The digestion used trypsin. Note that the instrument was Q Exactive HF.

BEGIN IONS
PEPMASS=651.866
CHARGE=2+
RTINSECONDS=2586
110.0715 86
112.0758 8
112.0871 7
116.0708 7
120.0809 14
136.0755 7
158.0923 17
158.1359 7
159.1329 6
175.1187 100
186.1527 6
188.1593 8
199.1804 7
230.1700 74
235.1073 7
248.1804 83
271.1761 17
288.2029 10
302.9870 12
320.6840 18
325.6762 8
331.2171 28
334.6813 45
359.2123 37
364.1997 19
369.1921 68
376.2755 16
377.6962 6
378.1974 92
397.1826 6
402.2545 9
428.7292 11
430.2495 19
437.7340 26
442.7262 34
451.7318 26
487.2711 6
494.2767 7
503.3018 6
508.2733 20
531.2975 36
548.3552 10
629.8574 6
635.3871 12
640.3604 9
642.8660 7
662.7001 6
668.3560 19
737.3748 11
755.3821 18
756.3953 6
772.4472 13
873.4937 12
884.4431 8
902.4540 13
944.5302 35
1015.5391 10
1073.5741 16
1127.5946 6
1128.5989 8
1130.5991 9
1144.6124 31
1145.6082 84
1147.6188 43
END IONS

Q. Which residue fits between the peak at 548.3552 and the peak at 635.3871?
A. Observed difference: 87.0319. Matching residue: serine (S). Residue mass: 87.0320.

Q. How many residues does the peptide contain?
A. A total of 9 residues.

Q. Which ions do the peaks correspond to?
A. 175.1187 is y1 +R, 288.2029 is y2 +L, 548.3552 is y4 +FL, 635.3871 is y5 +S, 772.4472 is y6 +H, 873.4937 is y7 +T, 944.5302 is y8 +A, 359.2123 is b1 +[TMT6plex]-E, 430.2495 is b2 +A, 531.2975 is b3 +T, 668.3560 is b4 +H, 334.6813 is b4++, 755.3821 is b5 +S, 378.1974 is b5++, 902.4540 is b6 +F, 451.7318 is b6++, 1015.5391 is b7 +L, 508.2733 is b7++, 158.0923 is y1-NH3, 271.1761 is y2-NH3, 325.6762 is b4-H2O++, 737.3748 is b5-H2O, 369.1921 is b5-H2O++, 884.4431 is b6-H2O, 442.7262 is b6-H2O++, 331.2171 is a1, 402.2545 is a2, 503.3018 is a3, 640.3604 is a4, 642.8660 is parent-H2O++, 235.1073 is int. SF, 397.1826 is int. ATHS, 110.0715 is immonium H, 112.0871 is immonium R-NH3, 120.0809 is immonium F, 230.1700 is intact tag

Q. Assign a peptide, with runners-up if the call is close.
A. [TMT6plex]-EATHSFLLR
Match confidence: firm

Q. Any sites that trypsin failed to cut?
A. None.

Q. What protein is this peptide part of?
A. Immunoglobulin-like and fibronectin type III domain-containing protein 1 (A0A3Q2HDI2), residues 2422 to 2430 (shared; other genes: 2).